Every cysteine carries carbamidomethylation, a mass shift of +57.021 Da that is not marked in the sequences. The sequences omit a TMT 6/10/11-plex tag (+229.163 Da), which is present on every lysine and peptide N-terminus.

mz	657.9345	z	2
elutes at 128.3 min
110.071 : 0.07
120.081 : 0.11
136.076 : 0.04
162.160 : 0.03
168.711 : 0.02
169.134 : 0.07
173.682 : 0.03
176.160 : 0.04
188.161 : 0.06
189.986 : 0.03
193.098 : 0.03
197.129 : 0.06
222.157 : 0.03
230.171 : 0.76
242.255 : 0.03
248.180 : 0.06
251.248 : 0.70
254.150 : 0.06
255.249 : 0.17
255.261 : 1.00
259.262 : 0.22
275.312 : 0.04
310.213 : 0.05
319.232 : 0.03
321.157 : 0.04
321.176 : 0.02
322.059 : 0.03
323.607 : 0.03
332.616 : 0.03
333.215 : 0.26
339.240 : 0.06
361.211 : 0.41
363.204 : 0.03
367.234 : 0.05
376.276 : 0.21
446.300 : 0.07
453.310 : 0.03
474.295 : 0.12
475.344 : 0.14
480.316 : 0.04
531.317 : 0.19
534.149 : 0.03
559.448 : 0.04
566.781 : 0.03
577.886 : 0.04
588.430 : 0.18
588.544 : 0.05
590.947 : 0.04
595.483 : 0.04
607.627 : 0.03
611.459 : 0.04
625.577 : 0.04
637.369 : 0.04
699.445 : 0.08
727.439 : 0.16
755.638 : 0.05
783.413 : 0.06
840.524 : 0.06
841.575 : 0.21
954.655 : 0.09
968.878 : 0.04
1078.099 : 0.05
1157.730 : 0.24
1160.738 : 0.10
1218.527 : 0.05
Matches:
1. MIGPVLVK - 0.99
Mods: only the fixed ones; Molecular formula: C56[13C]8H113N11[15N]2O13S; Bonds covered: 6 of 7; From protein: Prefoldin 6 subunit (AM593_07439, A0A3R5Q1M5); Residues: 37-44; Species: Mytilus galloprovincialis
Explained peaks: cleaved tag 230.17, int. GPV 254.15, int. PVL 310.21, a1 333.22, b1 361.21, int. IGPV 367.23, y1 376.28, a2 446.30, b2 474.30, y2 475.34, b3 531.32, y3 588.43, a5 699.45, b5 727.44, b6 840.52, y6 841.58, y7 954.66

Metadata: Derived from Mytilus galloprovincialis. Sample details: run type: fraction series; material: hemocytes; tmt mix: 5 control and 5 Vibrio splendidus infected pools; fraction: high pH fraction 8. For digestion, trypsin was used. Which instrument? LTQ Orbitrap Elite.